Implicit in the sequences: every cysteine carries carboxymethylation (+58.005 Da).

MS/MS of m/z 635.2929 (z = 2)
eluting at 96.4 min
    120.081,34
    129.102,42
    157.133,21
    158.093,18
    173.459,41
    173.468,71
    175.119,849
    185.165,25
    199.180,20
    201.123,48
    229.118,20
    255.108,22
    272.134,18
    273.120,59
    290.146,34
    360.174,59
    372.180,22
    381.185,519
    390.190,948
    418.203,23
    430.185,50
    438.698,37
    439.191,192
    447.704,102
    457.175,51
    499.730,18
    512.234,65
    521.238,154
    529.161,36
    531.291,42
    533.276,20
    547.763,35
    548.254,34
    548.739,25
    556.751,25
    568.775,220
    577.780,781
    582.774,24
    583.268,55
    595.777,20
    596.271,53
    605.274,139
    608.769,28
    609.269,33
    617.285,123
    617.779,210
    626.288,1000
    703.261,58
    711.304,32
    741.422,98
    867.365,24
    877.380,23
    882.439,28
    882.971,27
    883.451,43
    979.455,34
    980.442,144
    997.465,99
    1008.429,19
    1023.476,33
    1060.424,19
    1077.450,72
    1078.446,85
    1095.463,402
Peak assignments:
- 175.119: y1 +R
- 290.146: y2 +D
- 418.203: y3 +Q
- 531.291: y4 +I
- 741.422: y6 +PI
- 447.704: y7²⁺ +D[Cation:Ca]
- 521.238: y8²⁺ +F
- 577.780: y9²⁺ +L
- 229.118: b2 +DL
- 529.161: b4 +FD[Cation:Ca]
- 980.442: b8
- 1095.463: b9 +D
- 158.093: y1-NH3
- 272.134: y2-H2O
- 273.120: y2-NH3
- 877.380: y7-NH3
- 438.698: y7-H2O²⁺
- 439.191: y7-NH3²⁺
- 512.234: y8-H2O²⁺
- 568.775: y9-H2O²⁺
- 1077.450: b9-H2O
- 1078.446: b9-NH3
- 201.123: a2
- 626.288: parent-H2O²⁺
- 120.081: F immonium
ID: DLFDPIIQDR and a calcium ion in place of two protons (+37.947 Da), position not fixed by the fragments (prob. 0.90)
Protein: Creatine kinase M-type (CKM, Q5XLD3)
Protein's organism: Sus scrofa
Observed mass: 1268.571 Da

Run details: Sampled organism(s): Sus scrofa. Cleavage enzyme: trypsin. Instrument of acquisition: Orbitrap Fusion.